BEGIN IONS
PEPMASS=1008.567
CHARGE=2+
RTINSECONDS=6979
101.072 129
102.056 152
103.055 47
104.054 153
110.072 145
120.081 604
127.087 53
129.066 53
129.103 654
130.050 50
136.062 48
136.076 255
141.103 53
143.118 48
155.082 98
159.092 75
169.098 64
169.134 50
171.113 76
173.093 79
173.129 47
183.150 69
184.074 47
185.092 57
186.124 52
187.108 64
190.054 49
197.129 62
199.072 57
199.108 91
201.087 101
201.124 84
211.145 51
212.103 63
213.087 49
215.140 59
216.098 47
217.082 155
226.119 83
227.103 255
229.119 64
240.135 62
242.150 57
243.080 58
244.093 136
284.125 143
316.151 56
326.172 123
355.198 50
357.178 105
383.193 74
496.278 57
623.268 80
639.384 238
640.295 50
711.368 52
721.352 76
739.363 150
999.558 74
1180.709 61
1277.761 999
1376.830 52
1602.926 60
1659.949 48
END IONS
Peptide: QDLGPEVPPENVLGALLRV
How sure: fairly high, 90%
Calculated monoisotopic mass: 2015.1051 Da
Explained intensity: 40%
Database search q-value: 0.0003
Protein match: ProSAAS (Pcsk1n, Q9QXV0)
Neutral mass: 2015.119 Da
Marked peaks:
y(12) 1277.761
y(12) 2+ 639.384
Imm-E 102.056
b(7) 739.363
internal GPE 284.125
b(2) 244.093
a(1) 101.072
internal PEV 326.172
b(3) 357.178
b(6)-NH3 623.268
b(7)-H2O 721.352
internal DLGP 383.193
prec-H2O 2+ 999.558
y(11) 1180.709
y(15) 1602.926
internal LGA 242.150
a(7) 711.368
y(13) 1376.830
b(6) 640.295
y(16) 1659.949
a(2) 216.098

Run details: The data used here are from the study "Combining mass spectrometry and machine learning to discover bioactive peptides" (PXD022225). The sample originates from Mus musculus. Peptidome map of seven metabolically active mouse tissues (liver, muscle, ileum, brain, pancreas, epididymal and subcutaneous fat) from four diabetes-research mouse groups: leptin receptor-deficient db/db versus db/+ on C57BL/KS, and C57BL/6J on low-fat versus high-fat diet, with 12 animals per group. The data were used to train a machine learning model that ranks candidate bioactive peptides, some of which were then tested for function. Heat-stabilized tissue extracted with 0.5% acetic acid or 6 M urea, 10 kDa MWCO filtration, C8 StageTips, no reduction/alkylation; nano-LC C18 160 min gradient on Q Exactive/QE HF, top6 HCD DDA. Sample conditions: material: brain; strain: C57BL/KS; genotype: Lepr db/+; health: lean control; time: age 15 weeks. Protease: none. Fragmentation was carried out by HCD.